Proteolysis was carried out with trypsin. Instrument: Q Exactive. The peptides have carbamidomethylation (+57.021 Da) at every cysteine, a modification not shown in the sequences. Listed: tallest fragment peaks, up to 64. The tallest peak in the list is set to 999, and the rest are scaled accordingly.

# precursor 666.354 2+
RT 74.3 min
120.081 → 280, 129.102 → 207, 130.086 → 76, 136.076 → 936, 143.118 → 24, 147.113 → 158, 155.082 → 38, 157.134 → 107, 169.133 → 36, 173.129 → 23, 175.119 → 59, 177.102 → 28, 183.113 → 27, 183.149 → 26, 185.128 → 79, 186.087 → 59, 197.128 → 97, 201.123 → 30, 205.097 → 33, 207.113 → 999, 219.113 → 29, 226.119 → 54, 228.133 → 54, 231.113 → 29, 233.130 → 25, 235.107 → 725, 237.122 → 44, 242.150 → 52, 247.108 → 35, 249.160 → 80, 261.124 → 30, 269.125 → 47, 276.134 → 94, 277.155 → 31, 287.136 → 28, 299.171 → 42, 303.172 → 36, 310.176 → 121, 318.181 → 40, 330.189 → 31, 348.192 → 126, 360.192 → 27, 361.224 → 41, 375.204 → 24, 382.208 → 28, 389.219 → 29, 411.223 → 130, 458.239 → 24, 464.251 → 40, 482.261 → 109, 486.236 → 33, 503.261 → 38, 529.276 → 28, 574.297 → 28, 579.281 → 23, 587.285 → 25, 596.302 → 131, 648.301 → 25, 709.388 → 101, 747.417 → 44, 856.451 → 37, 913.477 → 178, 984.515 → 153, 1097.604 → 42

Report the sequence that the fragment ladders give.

For the precursor at m/z 666.354 in charge state 2+, the neutral mass is 1330.693 Da.

y ladder (C-terminus first), start = water + proton (19.018):
y1 147.113: +128.095 = K
y2 310.176: +163.063 = Y
y3 411.223: +101.047 = T
y4 482.261: +71.038 = A
y5 596.302: +114.041 = N
y6 709.388: +113.086 = L/I
y7 856.451: +147.063 = F
y8 913.477: +57.026 = G
y9 984.515: +71.038 = A
y10 1097.604: +113.089 = L/I
End of the y ladder to MH+: 234.10 = a gap, perhaps A + Y, or F + S, or H + P

b ions read from the N-terminal end; the starting point is a proton (1.007):
b2 235.107: +234.100 = a gap, perhaps A + Y, or F + S, or H + P
b3 348.192: +113.085 = L/I

Combined: [234.100 Da]LAGFLNATYK. These steps give only the mass of each gap. Leu and Ile weigh the same, so both are written L.

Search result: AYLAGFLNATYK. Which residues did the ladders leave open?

- AY: calculated 234.100, observed 234.100
The whole peptide comes to 1330.692 Da, against 1330.693 measured.

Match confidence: confident, 99%
Peak labels: F immonium = 120.081, y1-H2O = 129.102, y1-NH3 = 130.086, Y immonium = 136.076, y1 = 147.113, internal-LA-CO = 157.134, internal-GF-CO = 177.102, internal-LA = 185.128, internal-NA = 186.087, internal-GF = 205.097, a2 = 207.113, internal-LN = 228.133, b2 = 235.107, internal-LAG = 242.150, internal-YL-CO = 249.160, internal-NAT-H2O = 269.125, internal-AGF = 276.134, internal-YL = 277.155, internal-NAT = 287.136, internal-LNA = 299.171, y2 = 310.176, internal-GFL = 318.181, b3 = 348.192, internal-FLN = 375.204, internal-LAGF = 389.219, y3 = 411.223, b5-H2O = 458.239, y4-H2O = 464.251, y4 = 482.261, y5-NH3 = 579.281, y5 = 596.302, y6 = 709.388, y7 = 856.451, y8 = 913.477, y9 = 984.515, y10 = 1097.604